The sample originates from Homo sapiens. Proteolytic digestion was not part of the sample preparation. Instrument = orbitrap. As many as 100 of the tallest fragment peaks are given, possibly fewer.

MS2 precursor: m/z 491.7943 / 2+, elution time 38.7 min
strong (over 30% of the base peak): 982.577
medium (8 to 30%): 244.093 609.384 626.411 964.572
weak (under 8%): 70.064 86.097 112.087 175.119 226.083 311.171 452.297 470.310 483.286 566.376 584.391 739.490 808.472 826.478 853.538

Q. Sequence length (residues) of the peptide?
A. 8 amino acid residues.

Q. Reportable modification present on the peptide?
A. None to report.

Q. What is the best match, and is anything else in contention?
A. ENIPVVRR, 98%

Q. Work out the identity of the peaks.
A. [(175.12, "y(1)"), (626.41, "y(5)"), (739.49, "y(6)"), (853.54, "y(7)"), (244.09, "b(2)"), (808.47, "b(7)"), (609.38, "y(5)-NH3"), (226.08, "b(2)-H2O"), (982.58, "p"), (452.30, "PVVR internal"), (70.06, "P immonium"), (86.10, "L/I immonium"), (112.09, "R-NH3 immonium")]

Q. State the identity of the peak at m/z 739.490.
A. The identity of the m/z 739.490 peak is y(6): the last 6 residues (IPVVRR), charge 1+.

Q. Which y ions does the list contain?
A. y1, y5, y6 and y7.

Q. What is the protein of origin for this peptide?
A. Parafibromin (CDC73, Q6P1J9), residues 81 to 88.